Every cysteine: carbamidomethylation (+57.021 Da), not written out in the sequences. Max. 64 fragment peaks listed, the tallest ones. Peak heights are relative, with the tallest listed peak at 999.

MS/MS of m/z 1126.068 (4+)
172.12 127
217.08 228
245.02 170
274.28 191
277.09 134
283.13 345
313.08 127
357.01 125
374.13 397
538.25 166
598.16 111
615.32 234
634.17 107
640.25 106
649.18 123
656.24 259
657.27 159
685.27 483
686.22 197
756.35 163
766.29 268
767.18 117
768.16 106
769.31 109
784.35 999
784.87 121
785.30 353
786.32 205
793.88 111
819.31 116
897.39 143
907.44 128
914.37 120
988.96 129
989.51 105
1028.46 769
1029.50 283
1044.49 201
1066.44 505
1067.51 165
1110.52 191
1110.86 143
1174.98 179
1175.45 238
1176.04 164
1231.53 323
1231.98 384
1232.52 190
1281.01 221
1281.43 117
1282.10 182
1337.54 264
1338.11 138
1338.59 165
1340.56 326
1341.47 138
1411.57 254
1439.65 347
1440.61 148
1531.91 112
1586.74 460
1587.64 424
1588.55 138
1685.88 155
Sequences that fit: no peptide assigned
Neutral mass: 4500.243 Da

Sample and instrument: Proteins were proteolysed with trypsin. Frag. method: HCD. Fragment masses are of low resolution, good to about 0.5 m/z.